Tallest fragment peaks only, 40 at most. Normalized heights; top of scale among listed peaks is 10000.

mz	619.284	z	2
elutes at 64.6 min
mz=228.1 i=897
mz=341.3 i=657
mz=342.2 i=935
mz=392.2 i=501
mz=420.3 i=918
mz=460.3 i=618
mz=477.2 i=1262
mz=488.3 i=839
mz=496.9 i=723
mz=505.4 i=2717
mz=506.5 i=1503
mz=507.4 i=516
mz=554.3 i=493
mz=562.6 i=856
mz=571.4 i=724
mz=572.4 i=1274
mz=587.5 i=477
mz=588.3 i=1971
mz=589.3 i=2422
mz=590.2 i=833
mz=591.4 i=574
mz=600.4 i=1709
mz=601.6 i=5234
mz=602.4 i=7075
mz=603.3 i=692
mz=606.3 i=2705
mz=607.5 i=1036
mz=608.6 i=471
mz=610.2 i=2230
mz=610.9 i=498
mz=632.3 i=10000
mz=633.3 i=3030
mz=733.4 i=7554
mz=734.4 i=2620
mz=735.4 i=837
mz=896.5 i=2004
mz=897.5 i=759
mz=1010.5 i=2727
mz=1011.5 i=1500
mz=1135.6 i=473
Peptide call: INNYTPDMNR (0.99)
Formula: C51H80N16O18S; Matched intensity: 65%; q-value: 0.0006; Protein: Macrophage metalloelastase (MMP12, P39900); Protein positions: 118-127
What each peak is: y5 at 632.3, y6 at 733.4, y5 13C at 633.3, y8 at 1010.5, b4 at 505.4, b5 at 606.3, y6 13C at 734.4, b5-NH3 at 589.3, precursor-H2O 2+ at 610.2, y7 at 896.5, b5-H2O at 588.3, y8 13C at 1011.5, a4 at 477.2, b3 at 342.2, y3 at 420.3, b2 at 228.1, b4-NH3 at 488.3, b5-NH3 13C at 590.2, y7 13C at 897.5, y8-H2O 2+ at 496.9

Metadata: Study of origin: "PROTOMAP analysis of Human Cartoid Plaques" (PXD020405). This one is from Homo sapiens. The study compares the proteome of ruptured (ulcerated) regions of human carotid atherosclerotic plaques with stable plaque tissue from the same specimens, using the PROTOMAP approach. Cleavage enzyme: trypsin. Dissociation method: CID. Expect fragment mass errors of up to 0.5 m/z.